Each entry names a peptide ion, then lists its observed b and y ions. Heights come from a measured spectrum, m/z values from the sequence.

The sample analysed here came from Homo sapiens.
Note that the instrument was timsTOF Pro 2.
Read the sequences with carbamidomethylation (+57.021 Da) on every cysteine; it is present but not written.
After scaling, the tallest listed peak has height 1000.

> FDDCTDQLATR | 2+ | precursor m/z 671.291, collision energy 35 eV
276.167/1000 "y2"
347.204/979 "y3"
378.130/513 "b3"
460.288/437 "y4"
538.160/559 "b4"
588.346/385 "y5"
703.373/606 "y6"
804.421/534 "y7"
964.452/381 "y8"
1079.479/360 "y9"
1194.505/242 "y10"

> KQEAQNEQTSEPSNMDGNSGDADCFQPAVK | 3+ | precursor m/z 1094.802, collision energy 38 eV
414.271/375 "y4"
542.330/583 "y5"
585.299/427 "b5"
699.342/427 "b6"
828.385/417 "b7"
856.356/333 "y16++"
909.384/635 "b16++"
956.443/240 "b8"
1005.420/1000 "y19++"
1035.493/57 "y9"
1057.491/99 "b9"
1113.457/656 "y21++"
1273.566/240 "b11"
1580.665/141 "y15"

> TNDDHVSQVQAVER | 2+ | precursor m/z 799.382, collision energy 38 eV
304.162/302 "y2"
403.230/185 "y3"
446.152/319 "b4"
474.267/563 "y4"
583.211/517 "b5"
602.326/462 "y5"
682.279/567 "b6"
701.394/160 "y6"
829.453/219 "y7"
897.370/256 "b8"
916.485/651 "y8"
996.438/168 "b9"
1015.553/223 "y9"
1124.497/1000 "b10"
1195.534/118 "b11"
1294.602/336 "b12"

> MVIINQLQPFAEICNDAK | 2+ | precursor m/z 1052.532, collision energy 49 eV
457.284/573 "b4"
571.327/713 "b5"
607.250/128 "y5"
699.386/439 "b6"
812.470/1000 "b7"
849.377/421 "y7"
920.414/329 "y8"
940.528/542 "b8"
1164.535/494 "y10"
1184.650/342 "b10"
1405.678/116 "y12"

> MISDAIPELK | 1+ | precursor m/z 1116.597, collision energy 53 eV
260.197/683 "y2"
486.292/848 "y4"
518.228/545 "b5"
599.376/503 "y5"
631.312/786 "b6"
670.413/1000 "y6"
785.440/441 "y7"
857.407/821 "b8"
872.472/669 "y8"
970.491/448 "b9"
985.556/510 "y9"

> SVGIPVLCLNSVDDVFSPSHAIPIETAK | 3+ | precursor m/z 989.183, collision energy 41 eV
244.129/539 "b3"
281.166/272 "y5++"
319.198/233 "y3"
357.213/548 "b4"
448.240/291 "y4"
553.334/354 "b6"
625.841/1000 "y12++"
658.377/723 "y6"
666.419/495 "b7"
699.375/587 "y13++"
748.909/456 "y14++"
771.461/543 "y7"
842.498/223 "y8"
939.533/660 "b9"
1014.008/350 "y19++"
1053.576/456 "b10"
1150.565/422 "y21++"
1163.642/359 "y11"
1207.107/413 "y22++"
1250.674/199 "y12"
1305.168/558 "y24++"
1397.742/500 "y13"

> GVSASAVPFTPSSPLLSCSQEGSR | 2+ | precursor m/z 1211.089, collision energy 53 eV
473.235/769 "b6"
572.304/904 "b7"
669.357/692 "b8"
816.425/1000 "b9"
823.336/548 "y7"
910.368/981 "y8"
917.473/586 "b10"
1188.589/433 "b13"
1233.589/711 "y11"
1320.621/471 "y12"
1504.706/539 "y14"

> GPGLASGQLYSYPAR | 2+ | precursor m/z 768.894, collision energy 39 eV
325.187/993 "b4"
343.209/642 "y3"
396.224/919 "b5"
483.256/493 "b6"
506.272/784 "y4"
593.304/764 "y5"
668.336/872 "b8"
756.367/838 "y6"
781.420/466 "b9"
869.452/1000 "y7"
944.484/838 "b10"
997.510/669 "y8"
1054.532/716 "y9"
1141.564/777 "y10"
1212.601/480 "y11"
1325.685/487 "y12"

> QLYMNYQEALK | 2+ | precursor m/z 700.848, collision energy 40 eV
405.213/675 "b3"
460.277/748 "y4"
588.335/471 "y5"
751.398/959 "y6"
813.360/748 "b6"
865.441/708 "y7"
996.482/512 "y8"
1159.545/1000 "y9"

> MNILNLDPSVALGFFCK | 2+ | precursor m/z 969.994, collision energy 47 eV
359.175/371 "b3"
454.212/819 "y3"
586.302/943 "b5"
601.280/781 "y4"
771.386/609 "y6"
814.413/428 "b7"
842.423/1000 "y7"
1125.576/457 "y10"
1281.687/95 "b12"
1467.730/229 "y13"